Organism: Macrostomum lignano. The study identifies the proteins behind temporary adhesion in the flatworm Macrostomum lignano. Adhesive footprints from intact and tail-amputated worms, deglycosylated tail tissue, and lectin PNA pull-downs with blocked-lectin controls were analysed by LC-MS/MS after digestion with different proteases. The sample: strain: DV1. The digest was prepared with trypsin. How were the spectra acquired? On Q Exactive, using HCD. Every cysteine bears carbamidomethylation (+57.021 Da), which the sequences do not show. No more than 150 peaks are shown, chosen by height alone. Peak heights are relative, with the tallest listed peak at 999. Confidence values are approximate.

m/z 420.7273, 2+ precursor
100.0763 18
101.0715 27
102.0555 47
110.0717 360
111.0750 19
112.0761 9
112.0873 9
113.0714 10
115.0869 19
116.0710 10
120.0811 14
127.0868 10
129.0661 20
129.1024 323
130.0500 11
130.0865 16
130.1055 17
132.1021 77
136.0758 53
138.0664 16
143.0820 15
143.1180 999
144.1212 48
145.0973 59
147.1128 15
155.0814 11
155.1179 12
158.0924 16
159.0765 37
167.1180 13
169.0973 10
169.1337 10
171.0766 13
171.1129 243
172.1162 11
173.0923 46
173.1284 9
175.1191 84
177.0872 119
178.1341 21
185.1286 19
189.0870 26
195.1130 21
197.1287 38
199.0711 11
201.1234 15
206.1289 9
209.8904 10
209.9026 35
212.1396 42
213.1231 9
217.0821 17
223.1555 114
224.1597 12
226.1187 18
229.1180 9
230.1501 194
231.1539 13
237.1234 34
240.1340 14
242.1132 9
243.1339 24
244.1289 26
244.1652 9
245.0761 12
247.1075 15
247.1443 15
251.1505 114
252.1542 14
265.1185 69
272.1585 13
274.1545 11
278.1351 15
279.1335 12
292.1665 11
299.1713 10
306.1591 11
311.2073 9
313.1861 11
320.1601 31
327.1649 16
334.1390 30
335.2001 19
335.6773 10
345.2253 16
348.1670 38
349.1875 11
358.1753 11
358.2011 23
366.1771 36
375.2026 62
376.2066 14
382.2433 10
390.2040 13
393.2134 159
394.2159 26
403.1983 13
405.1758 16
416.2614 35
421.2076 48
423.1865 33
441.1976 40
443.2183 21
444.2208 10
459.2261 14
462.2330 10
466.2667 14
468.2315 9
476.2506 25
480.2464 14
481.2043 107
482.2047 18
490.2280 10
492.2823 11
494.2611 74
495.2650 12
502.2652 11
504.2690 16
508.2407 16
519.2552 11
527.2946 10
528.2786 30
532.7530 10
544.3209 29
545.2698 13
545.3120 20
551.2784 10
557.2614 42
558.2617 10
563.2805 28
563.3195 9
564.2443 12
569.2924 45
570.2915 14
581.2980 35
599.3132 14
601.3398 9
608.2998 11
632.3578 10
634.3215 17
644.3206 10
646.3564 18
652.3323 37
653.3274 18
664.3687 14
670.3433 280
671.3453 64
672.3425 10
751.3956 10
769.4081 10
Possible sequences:
* AVLNHMR (0.85)
Modified residues: none
Calculated monoisotopic mass: 839.4436 Da
Precursor mass error: -4.2 ppm
Intensity explained: 39%
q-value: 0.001
Observed mass: 839.440 Da
Order taken from the database: none
Fragment assignments:
* 143.1180 = a2
* 110.0717 = imm. H
* 670.3433 = y5
* 171.1129 = b2
* 175.1191 = y1
* 671.3453 = y5 13C
* 144.1212 = a2 13C
* 557.2614 = y4
* 443.2183 = y3
* 111.0750 = imm. H 13C
* 327.1649 = y5-NH3++
* 158.0924 = y1-NH3
* 279.1335 = y4++
* 172.1162 = b2 13C
* 306.1591 = y2
* 335.6773 = y5++
* 444.2208 = y3 13C
* 672.3425 = y5 13C2
* 769.4081 = y6
* 558.2617 = y4 13C
* 112.0873 = imm. R-NH3